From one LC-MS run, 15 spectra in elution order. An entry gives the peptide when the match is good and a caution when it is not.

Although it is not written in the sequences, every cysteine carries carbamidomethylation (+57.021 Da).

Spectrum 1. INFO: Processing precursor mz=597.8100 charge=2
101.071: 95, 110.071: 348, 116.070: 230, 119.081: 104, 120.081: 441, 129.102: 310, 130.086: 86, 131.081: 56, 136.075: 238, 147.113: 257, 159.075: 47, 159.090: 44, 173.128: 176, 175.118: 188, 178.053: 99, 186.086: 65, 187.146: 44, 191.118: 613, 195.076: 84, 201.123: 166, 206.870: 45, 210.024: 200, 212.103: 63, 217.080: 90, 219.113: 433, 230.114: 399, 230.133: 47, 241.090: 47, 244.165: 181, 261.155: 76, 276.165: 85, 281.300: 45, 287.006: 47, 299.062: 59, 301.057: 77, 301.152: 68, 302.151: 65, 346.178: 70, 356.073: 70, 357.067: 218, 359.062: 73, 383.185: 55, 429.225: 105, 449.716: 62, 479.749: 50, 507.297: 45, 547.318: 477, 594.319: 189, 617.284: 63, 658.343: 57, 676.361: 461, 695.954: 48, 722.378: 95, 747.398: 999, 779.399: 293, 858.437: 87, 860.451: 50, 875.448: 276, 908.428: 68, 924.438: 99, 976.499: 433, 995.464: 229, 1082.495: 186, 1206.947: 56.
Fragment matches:
ion	m/z
y1 +R	175.118
y2 +T	276.165
y5 +GTI	547.318
y6 +E	676.361
y7 +A	747.398
y8 +Q	875.448
y9 +T	976.499
b2 +AF	219.113
y6-H2O	658.343
y8-NH3	858.437
y8-H2O++	429.225
y9-H2O++	479.749
b3-H2O	302.151
a2	191.118
internal GT-CO	131.081
internal GT	159.075
internal TQ-H2O	212.103
internal TQ	230.114
internal TQA	301.152
imm Q	101.071
imm F	120.081
Top candidate: AFTQAEGTITR (confidence 99%)
Molecular formula: C51H83N15O18
Calculated mass: 1193.6041 Da
Precursor mass error: +1.2 ppm
Bonds covered: 7 of 10
Order not shown by the fragments: A1-F2, G7-I9

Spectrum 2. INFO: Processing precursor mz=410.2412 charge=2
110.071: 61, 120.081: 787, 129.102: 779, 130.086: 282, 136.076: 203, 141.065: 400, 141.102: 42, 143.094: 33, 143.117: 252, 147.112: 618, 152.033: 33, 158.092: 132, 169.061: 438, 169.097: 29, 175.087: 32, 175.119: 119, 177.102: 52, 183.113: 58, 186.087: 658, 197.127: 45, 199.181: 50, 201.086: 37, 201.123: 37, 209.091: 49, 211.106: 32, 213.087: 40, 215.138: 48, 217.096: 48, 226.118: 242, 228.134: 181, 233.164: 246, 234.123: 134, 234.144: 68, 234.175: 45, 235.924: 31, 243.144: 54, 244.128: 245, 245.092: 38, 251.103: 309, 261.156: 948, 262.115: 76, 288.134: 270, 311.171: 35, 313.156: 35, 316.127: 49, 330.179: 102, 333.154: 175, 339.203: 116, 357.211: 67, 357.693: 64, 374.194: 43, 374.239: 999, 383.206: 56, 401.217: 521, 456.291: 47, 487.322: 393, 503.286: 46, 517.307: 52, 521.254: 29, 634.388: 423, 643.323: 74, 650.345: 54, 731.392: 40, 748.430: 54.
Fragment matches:
ion	m/z
y1 +K	147.112
y2 +N	261.156
y3 +L	374.239
y4 +I	487.322
y5 +F	634.388
y6 +N	748.430
b2 +AN	186.087
b3 +F	333.154
y1-H2O	129.102
y1-NH3	130.086
y2-H2O	243.144
y2-NH3	244.128
y3-NH3	357.211
b2-NH3	169.061
b3-NH3	316.127
a2	158.092
internal LN	228.134
internal NF-CO	234.123
internal NF	262.115
imm F	120.081
Top candidate: ANFILNK (confidence 99%)
Molecular formula: C38H62N10O10
Calculated mass: 818.4650 Da
Precursor mass error: +3.4 ppm
Bonds covered: 6 of 6
Order not shown by the fragments: none

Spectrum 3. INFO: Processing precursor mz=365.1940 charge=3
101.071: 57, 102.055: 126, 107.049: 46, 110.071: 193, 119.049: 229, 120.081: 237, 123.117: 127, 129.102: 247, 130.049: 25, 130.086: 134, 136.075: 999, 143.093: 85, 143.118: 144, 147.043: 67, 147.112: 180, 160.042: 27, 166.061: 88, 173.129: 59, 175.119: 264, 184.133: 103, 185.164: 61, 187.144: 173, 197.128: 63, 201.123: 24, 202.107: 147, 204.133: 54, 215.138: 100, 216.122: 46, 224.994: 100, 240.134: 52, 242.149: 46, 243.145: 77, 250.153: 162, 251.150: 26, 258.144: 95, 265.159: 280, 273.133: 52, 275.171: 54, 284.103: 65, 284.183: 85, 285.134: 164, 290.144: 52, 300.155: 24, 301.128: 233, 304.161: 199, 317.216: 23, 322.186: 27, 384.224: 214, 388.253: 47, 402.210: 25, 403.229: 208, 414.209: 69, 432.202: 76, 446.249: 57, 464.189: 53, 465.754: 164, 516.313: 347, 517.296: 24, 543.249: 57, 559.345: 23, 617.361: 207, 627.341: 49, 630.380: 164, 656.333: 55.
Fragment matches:
ion	m/z
y1 +K	147.112
y2 +Q	275.171
y3 +L	388.253
y4 +E	517.296
y5 +L	630.380
y6++ +H	384.224
y7++ +Y	465.754
b3 +YYH	464.189
y1-H2O	129.102
y1-NH3	130.086
y2-NH3	258.144
internal YHL	414.209
imm Q	101.071
imm E	102.055
imm H	110.071
imm Y	136.075
Top candidate: YYHLELQK (confidence 99%)
Molecular formula: C52H76N12O14
Calculated mass: 1092.5604 Da
Precursor mass error: -0.2 ppm
Bonds covered: 7 of 7
Order not shown by the fragments: none

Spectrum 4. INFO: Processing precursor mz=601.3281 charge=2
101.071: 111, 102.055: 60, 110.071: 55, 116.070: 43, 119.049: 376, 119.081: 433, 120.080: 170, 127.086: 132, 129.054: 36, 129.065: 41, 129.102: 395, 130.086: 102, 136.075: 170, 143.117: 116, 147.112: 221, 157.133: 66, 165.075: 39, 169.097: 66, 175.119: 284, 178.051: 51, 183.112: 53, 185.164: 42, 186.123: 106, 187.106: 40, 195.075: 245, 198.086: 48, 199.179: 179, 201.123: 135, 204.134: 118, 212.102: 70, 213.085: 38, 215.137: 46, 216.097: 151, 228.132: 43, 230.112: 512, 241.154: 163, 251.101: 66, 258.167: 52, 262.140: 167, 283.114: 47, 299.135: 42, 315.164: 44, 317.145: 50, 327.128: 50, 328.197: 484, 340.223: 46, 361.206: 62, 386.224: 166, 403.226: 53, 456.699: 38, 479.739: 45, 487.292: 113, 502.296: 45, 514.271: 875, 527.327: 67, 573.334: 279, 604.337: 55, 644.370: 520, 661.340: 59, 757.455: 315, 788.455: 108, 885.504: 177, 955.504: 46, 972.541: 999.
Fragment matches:
ion	m/z
y1 +R	175.119
y3 +VE	403.226
y4 +V	502.296
y5 +A	573.334
y6 +A	644.370
y7 +L	757.455
y8 +Q	885.504
y9 +S	972.541
b2 +TQ	230.112
b3 +S	317.145
y9-NH3	955.504
b2-H2O	212.102
b2-NH3	213.085
b3-H2O	299.135
imm Q	101.071
imm E	102.055
Top candidate: TQSQLAAVVER (confidence 99%)
Molecular formula: C50H88N16O18
Calculated mass: 1200.6463 Da
Precursor mass error: -3.8 ppm
Bonds covered: 8 of 10
Order not shown by the fragments: T1-Q2, V9-E10

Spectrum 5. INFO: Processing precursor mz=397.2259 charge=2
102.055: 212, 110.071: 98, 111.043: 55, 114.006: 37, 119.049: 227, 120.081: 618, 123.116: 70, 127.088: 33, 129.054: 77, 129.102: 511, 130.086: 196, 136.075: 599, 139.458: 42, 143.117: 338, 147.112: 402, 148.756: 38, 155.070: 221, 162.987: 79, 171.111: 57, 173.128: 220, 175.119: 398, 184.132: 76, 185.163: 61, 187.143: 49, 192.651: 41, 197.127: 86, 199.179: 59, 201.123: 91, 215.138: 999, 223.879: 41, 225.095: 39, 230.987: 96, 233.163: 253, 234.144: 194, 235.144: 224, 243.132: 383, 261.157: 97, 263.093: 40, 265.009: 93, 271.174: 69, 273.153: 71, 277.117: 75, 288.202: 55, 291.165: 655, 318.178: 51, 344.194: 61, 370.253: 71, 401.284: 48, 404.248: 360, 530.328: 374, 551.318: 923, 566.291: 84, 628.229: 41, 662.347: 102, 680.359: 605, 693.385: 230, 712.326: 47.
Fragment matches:
ion	m/z
y1 +K	147.112
y2 +S	234.144
y3 +G	291.165
y4 +I	404.248
y5 +F	551.318
y6 +E	680.359
b2 +LE	243.132
y1-H2O	129.102
y1-NH3	130.086
y3-H2O	273.153
y6-H2O	662.347
a2	215.138
internal IG-CO	143.117
internal IG	171.111
internal FI-CO	233.163
internal FI	261.157
internal EF	277.117
internal FIG	318.178
imm E	102.055
imm F	120.081
Top candidate: LEFIGSK (confidence 99%)
Molecular formula: C37H60N8O11
Calculated mass: 792.4382 Da
Precursor mass error: -1.1 ppm
Bonds covered: 6 of 6
Order not shown by the fragments: none

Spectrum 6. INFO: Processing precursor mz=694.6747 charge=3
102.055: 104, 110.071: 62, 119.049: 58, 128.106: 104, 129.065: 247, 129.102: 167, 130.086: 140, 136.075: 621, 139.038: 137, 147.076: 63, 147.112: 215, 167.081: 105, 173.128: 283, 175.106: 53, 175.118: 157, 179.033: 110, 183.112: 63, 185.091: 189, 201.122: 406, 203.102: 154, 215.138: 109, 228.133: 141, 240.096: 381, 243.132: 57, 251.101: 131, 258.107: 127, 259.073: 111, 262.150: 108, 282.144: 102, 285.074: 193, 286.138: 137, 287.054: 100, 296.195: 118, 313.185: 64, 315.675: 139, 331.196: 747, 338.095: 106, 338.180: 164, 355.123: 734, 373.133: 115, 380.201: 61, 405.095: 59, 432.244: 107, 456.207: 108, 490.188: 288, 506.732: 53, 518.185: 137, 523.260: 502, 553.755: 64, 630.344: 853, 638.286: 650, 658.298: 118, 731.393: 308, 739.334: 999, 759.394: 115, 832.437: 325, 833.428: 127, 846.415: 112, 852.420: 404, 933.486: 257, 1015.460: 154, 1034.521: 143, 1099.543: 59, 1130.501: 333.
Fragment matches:
ion	m/z
y1 +K	147.112
y3 +PS	331.196
y4 +T	432.244
y6 +PT	630.344
y6++	315.675
y7 +T	731.393
y8 +T	832.437
y9 +T	933.486
y10 +T	1034.521
b2 +LS	201.122
b6	658.298
y1-H2O	129.102
y1-NH3	130.086
y3-H2O	313.185
b2-H2O	183.112
b3-H2O	296.195
a2	173.128
internal TPS	286.138
Top candidate: LSINDDSTTTTTTTPTTPSK (confidence 99%)
Molecular formula: C85H144N22O38
Calculated mass: 2081.0012 Da
Precursor mass error: +0.5 ppm
Bonds covered: 10 of 19
Order not shown by the fragments: L1-S2, I3-D6, S7-T10, P15-T16, P18-S19

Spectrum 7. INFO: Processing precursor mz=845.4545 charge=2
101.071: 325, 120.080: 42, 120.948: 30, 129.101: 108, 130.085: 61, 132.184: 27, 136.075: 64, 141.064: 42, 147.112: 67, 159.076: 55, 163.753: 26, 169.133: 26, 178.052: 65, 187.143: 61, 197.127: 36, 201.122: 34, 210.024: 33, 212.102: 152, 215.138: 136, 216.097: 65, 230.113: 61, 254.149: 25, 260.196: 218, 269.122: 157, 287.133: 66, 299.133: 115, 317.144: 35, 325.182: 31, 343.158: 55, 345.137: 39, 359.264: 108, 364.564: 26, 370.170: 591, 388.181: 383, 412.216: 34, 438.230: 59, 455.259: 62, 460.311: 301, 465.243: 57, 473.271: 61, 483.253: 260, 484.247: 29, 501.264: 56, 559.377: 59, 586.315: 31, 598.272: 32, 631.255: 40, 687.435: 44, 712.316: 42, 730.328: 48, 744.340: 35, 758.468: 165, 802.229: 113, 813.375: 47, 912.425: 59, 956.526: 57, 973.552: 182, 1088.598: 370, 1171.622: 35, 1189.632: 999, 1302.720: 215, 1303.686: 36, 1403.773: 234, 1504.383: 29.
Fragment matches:
ion	m/z
y1 +K	147.112
y2 +L	260.196
y3 +V	359.264
y4 +T	460.311
y5 +V	559.377
y6 +Q	687.435
y7 +A	758.468
y9 +QS	973.552
y10 +D	1088.598
y11 +T	1189.632
y12 +I	1302.720
y13 +T	1403.773
b2 +AS	159.076
b3 +Q	287.133
b4 +T	388.181
b5 +I	501.264
y1-H2O	129.101
y1-NH3	130.085
y9-NH3	956.526
y11-H2O	1171.622
y11-H2O++	586.315
b2-H2O	141.064
b3-H2O	269.122
b4-H2O	370.170
b5-H2O	483.253
a5	473.271
internal TI-CO	187.143
internal TI-H2O	197.127
internal VT	201.122
internal QT-H2O	212.102
internal TI	215.138
internal SQ	216.097
internal QT	230.113
internal SQT-H2O	299.133
internal SQT	317.144
internal TDQ	345.137
imm Q	101.071
Top candidate: ASQTITDQSAQVTVLK (confidence 99%)
Molecular formula: C71H124N20O27
Calculated mass: 1688.8945 Da
Precursor mass error: -0.0 ppm
Bonds covered: 13 of 15
Order not shown by the fragments: A1-S2, Q8-S9

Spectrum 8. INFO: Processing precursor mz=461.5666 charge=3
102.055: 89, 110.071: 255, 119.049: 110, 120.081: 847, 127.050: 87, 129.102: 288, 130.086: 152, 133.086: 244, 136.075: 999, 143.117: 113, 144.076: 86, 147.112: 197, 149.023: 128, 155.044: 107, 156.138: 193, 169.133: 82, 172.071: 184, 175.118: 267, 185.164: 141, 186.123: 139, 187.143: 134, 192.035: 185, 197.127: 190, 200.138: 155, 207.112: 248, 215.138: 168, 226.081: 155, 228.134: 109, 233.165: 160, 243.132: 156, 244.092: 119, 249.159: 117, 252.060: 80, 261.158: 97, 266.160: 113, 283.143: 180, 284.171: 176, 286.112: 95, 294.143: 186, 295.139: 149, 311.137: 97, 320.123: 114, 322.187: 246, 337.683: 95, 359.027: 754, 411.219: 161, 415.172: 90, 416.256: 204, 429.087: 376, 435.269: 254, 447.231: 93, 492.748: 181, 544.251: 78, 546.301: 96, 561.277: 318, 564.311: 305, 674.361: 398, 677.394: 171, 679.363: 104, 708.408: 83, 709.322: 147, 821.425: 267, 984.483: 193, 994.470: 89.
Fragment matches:
ion	m/z
y1 +K	147.112
y2 +H	284.171
y3 +Y	447.231
y4 +N	561.277
y5 +L	674.361
y5++	337.683
y6 +F	821.425
y6++	411.219
y7 +Y	984.483
y7++	492.748
b2 +NG	172.071
b3 +N	286.112
b6 +IYF	709.322
y1-H2O	129.102
y1-NH3	130.086
y2-H2O	266.160
b2-NH3	155.044
b5-H2O	544.251
a2	144.076
internal NYH	415.172
imm H	110.071
imm F	120.081
imm Y	136.075
Top candidate: NGNIYFLNYHK (confidence 99%)
Molecular formula: C65H91N17O17
Calculated mass: 1381.6779 Da
Precursor mass error: +0.1 ppm
Bonds covered: 9 of 10
Order not shown by the fragments: N1-G2

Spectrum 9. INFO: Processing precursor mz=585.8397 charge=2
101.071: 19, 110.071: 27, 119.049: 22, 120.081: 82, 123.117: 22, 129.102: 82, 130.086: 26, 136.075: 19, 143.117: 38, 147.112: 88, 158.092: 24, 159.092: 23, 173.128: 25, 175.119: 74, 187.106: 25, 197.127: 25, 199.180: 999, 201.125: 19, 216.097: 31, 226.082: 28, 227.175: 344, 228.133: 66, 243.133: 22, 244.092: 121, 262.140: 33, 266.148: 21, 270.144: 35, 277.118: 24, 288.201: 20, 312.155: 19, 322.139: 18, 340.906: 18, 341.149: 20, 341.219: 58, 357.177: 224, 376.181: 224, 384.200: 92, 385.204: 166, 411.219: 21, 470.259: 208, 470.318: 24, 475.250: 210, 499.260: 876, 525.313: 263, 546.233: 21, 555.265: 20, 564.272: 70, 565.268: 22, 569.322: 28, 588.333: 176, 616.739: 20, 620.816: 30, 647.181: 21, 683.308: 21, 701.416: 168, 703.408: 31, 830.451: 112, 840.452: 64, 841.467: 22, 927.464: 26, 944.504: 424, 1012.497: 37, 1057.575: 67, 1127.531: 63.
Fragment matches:
ion	m/z
y1 +K	147.112
y2 +D	262.140
y3 +N	376.181
y4 +V	475.250
y5 +L	588.333
y6 +L	701.416
y7 +E	830.451
y8 +N	944.504
b2 +LI	227.175
b3 +N	341.219
b4 +E	470.259
y1-H2O	129.102
y1-NH3	130.086
a2	199.180
internal NE-CO	216.097
internal NE-H2O	226.082
internal IN	228.133
internal EL	243.133
internal NE	244.092
internal INE	357.177
Top candidate: LINELLVNDK (confidence 99%)
Molecular formula: C52H91N13O17
Calculated mass: 1169.6656 Da
Precursor mass error: -0.6 ppm
Bonds covered: 8 of 9
Order not shown by the fragments: none

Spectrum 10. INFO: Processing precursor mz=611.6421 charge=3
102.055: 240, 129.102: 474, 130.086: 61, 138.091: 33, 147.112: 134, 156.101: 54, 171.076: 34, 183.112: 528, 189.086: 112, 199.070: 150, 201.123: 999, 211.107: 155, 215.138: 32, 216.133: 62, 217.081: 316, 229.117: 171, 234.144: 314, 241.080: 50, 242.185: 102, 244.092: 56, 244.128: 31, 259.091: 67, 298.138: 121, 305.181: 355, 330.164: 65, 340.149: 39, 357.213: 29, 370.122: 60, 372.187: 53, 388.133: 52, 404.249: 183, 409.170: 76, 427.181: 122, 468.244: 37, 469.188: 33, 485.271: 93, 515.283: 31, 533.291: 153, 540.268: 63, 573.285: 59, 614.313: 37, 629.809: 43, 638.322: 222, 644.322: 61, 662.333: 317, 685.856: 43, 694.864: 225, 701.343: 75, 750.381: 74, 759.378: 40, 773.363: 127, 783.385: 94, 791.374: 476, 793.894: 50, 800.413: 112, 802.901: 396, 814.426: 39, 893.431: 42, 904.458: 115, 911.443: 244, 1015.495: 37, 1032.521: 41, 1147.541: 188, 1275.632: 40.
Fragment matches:
ion	m/z
y1 +K	147.112
y2 +S	234.144
y3 +A	305.181
y4 +V	404.249
y5 +E	533.291
y6 +E	662.333
y7 +E	791.374
y8 +I	904.458
y9 +Q	1032.521
y10 +D	1147.541
y11 +K	1275.632
y11++	638.322
y12++ +L	694.864
y13++ +E	759.378
y14++ +S	802.901
b2 +EV	229.117
y1-H2O	129.102
y1-NH3	130.086
y2-H2O	216.133
y5-H2O	515.283
y6-H2O	644.322
y7-H2O	773.363
y9-NH3	1015.495
y11-NH3++	629.809
y12-H2O++	685.856
y13-H2O++	750.381
y14-H2O++	793.894
b2-H2O	211.107
b3-H2O	298.138
b4-H2O	427.181
b5-H2O	540.268
b7-H2O	783.385
b8-H2O	911.443
a1	102.055
a2	201.123
internal SE-CO	189.086
internal SE-H2O	199.070
internal SE	217.081
internal EE-H2O	241.080
internal LK	242.185
internal DQ	244.092
internal KD	244.128
internal EE	259.091
internal SEL	330.164
internal LKD	357.213
internal EEE-H2O	370.122
internal KDQ	372.187
internal EEE	388.133
internal LKDQ	485.271
Top candidate: EVSELKDQIEEEVASK (confidence 99%)
Molecular formula: C77H129N19O32
Calculated mass: 1831.9051 Da
Precursor mass error: -0.3 ppm
Bonds covered: 14 of 15
Order not shown by the fragments: E1-V2

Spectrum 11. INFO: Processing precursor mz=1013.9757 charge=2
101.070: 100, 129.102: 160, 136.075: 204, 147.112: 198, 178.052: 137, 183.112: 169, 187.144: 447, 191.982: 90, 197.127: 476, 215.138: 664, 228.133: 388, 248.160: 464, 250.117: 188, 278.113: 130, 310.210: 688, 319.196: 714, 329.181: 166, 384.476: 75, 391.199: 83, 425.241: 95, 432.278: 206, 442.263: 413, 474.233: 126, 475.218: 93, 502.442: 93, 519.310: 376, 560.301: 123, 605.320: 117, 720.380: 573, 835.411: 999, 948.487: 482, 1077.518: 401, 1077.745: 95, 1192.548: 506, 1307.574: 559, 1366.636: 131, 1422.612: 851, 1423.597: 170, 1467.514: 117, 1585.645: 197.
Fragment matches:
ion	m/z
y1 +K	147.112
y2 +T	248.160
y3 +A	319.196
y4 +I	432.278
y5 +S	519.310
y7 +SN	720.380
y8 +D	835.411
y9 +I	948.487
y10 +E	1077.518
y13 +DDD	1422.612
b2 +LT	215.138
b4 +LN	442.263
b5 +Y	605.320
b10	1192.548
b11 +D	1307.574
y1-H2O	129.102
b2-H2O	197.127
b3-H2O	310.210
b4-NH3	425.241
a2	187.144
internal LN	228.133
internal NY-CO	250.117
internal NY	278.113
internal TLN	329.181
imm Y	136.075
Top candidate: LTLNYDDDEIDSNSIATK (confidence 99%)
Molecular formula: C85H135N21O36
Calculated mass: 2025.9379 Da
Precursor mass error: -0.5 ppm
Bonds covered: 12 of 17
Order not shown by the fragments: L1-T2, L3-N4, S12-N13

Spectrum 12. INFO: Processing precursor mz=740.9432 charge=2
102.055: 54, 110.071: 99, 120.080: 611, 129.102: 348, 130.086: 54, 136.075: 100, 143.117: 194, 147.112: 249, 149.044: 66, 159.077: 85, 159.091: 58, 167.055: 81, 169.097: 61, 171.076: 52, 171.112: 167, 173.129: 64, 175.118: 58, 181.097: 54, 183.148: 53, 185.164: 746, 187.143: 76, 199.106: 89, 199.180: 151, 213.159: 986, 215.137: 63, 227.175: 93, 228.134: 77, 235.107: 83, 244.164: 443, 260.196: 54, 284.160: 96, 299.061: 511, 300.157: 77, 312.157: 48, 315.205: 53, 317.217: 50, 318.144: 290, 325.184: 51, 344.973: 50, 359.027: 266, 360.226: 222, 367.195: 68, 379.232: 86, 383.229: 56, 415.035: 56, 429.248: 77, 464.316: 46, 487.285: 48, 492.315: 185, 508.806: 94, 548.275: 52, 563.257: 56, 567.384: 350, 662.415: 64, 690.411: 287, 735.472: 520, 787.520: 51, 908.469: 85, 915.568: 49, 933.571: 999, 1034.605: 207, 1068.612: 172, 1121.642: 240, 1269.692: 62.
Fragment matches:
ion	m/z
y1 +K	147.112
y2 +P	244.164
y5 +PIL	567.384
y7 +PA	735.472
y9 +PT	933.571
y11 +ST	1121.642
b2 +LV	213.159
b3 +F	360.226
y1-H2O	129.102
y1-NH3	130.086
y9-H2O	915.568
y10-H2O++	508.806
b4-H2O	429.248
a2	185.164
internal PA	169.097
internal TP-CO	171.112
internal TP-H2O	181.097
internal TP	199.106
internal IL-CO	199.180
internal IL	227.175
internal FS	235.107
internal PTPA	367.195
internal PAPI	379.232
internal PAPIL	492.315
imm F	120.080
Top candidate: LVFSTPTPAPILPK (confidence 99%)
Molecular formula: C72H117N15O18
Calculated mass: 1479.8701 Da
Precursor mass error: +1.2 ppm
Bonds covered: 7 of 13
Order not shown by the fragments: L1-V2, S4-T5, P6-T7, P8-A9, P10-L12

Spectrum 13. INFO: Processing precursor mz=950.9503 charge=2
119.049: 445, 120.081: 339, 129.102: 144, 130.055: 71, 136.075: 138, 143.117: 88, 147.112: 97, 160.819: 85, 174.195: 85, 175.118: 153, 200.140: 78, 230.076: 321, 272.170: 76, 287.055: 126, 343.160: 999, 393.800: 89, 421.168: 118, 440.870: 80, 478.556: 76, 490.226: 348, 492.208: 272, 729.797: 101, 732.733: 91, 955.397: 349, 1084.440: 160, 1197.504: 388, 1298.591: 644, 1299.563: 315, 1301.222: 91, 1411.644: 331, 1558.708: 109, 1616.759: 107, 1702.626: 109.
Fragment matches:
ion	m/z
y1 +R	175.118
y8	955.397
y9 +E	1084.440
y11 +TL	1298.591
y12 +I	1411.644
y13 +F	1558.708
b2 +ND	230.076
b3 +I	343.160
b4 +F	490.226
imm F	120.081
imm Y	136.075
Top candidate: NDIFITLETGEYSQDR (confidence 90%)
Molecular formula: C82H125N21O31
Calculated mass: 1899.8850 Da
Precursor mass error: +0.5 ppm
Bonds covered: 7 of 15
Order not shown by the fragments: N1-D2, T6-L7, T9-D15

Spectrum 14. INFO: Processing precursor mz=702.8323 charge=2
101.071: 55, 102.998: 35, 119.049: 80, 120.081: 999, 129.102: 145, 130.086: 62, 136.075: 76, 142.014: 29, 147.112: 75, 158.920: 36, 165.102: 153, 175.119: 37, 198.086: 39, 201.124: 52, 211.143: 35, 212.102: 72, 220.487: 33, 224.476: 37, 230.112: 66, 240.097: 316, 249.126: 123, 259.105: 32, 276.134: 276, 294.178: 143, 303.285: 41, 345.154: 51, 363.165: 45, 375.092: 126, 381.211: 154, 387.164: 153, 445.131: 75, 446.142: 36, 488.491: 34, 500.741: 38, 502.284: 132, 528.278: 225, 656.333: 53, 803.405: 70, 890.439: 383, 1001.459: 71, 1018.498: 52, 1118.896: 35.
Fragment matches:
ion	m/z
y1 +K	147.112
y2 +F	294.178
y3 +S	381.211
y4 +F	528.278
y5 +Q	656.333
y6 +F	803.405
y7 +S	890.439
y8 +Q	1018.498
b2 +[Gln->pyro-Glu]-QQ	240.097
b3 +F	387.164
y1-H2O	129.102
y1-NH3	130.086
y8-NH3	1001.459
y8-H2O++	500.741
a2	212.102
internal QF	276.134
internal FQS-H2O	345.154
internal FQS	363.165
imm Q	101.071
imm F	120.081
Top candidate: [Gln->pyro-Glu]-QQFQSFQFSFK (confidence 99%)
Molecular formula: C68H89N15O18
Calculated mass: 1403.6510 Da
Precursor mass error: -0.7 ppm
Bonds covered: 9 of 10
Order not shown by the fragments: Q1-Q2

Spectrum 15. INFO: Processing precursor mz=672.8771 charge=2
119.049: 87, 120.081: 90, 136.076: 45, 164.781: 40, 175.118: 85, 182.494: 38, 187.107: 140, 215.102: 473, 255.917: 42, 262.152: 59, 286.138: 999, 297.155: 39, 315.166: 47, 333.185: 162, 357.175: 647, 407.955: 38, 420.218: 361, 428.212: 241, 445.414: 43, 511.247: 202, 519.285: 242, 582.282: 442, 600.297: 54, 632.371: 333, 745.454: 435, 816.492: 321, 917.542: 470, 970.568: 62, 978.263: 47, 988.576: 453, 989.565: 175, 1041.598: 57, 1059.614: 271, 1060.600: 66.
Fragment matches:
ion	m/z
y1 +R	175.118
y3 +GT	333.185
y6 +SLV	632.371
y7 +I	745.454
y8 +A	816.492
y9 +T	917.542
y10 +A	988.576
b3 +NEL	357.175
b4 +A	428.212
b6 +TA	600.297
y10-H2O	970.568
b5-H2O	511.247
b6-H2O	582.282
Top candidate: NELATAISLVGTR (confidence 55%); else NELTAAISLVGTR (confidence 20%); else other (confidence 25%)
The order of two neighbouring residues is in doubt.

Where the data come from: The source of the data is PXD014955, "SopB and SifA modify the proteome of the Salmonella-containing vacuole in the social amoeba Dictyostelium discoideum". Organisms in this study: Dictyostelium discoideum and Salmonella enterica subsp. enterica serovar Typhimurium str. 14028S. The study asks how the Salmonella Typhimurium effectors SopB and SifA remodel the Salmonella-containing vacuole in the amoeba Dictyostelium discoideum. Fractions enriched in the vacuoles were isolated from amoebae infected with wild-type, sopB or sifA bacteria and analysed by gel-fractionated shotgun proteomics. Conditions of this sample: fraction: gel slice 2. Protease for the digest: trypsin. The peptide ions were fragmented by HCD; the mass spectrometer was Q Exactive.